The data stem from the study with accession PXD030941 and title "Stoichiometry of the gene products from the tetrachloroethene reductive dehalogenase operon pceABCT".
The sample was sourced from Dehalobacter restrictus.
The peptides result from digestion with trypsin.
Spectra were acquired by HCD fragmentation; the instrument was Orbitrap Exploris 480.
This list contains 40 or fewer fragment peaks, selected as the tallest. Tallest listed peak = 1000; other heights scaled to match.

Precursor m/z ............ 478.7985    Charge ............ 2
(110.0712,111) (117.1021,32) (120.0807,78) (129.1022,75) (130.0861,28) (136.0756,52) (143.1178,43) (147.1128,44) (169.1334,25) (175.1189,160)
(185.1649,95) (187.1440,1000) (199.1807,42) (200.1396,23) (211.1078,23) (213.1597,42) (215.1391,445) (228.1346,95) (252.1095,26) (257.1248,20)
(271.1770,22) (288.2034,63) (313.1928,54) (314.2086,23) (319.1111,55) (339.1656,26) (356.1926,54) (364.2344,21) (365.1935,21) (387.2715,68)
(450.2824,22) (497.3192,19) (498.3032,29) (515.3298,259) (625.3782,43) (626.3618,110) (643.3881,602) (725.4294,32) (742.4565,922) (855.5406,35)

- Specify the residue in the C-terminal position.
  Arginine (R).

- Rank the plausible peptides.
  TLVQQVIR
Confidence in the match: 0.99

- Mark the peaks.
  175.1189 (y1 +R) | 288.2034 (y2 +I) | 387.2715 (y3 +V) | 515.3298 (y4 +Q) | 643.3881 (y5 +Q) | 742.4565 (y6 +V) | 855.5406 (y7 +L) | 215.1391 (b2 +TL) | 314.2086 (b3 +V) | 271.1770 (y2-NH3) | 497.3192 (y4-H2O) | 498.3032 (y4-NH3) | 626.3618 (y5-NH3) | 725.4294 (y6-NH3) | 187.1440 (a2) | 185.1649 (LV-CO internal) | 200.1396 (VQ-CO internal) | 213.1597 (LV internal) | 228.1346 (VQ internal) | 257.1248 (QQ internal) | 356.1926 (VQQ internal)

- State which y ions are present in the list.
  y1, y2, y3, y4, y5, y6 and y7.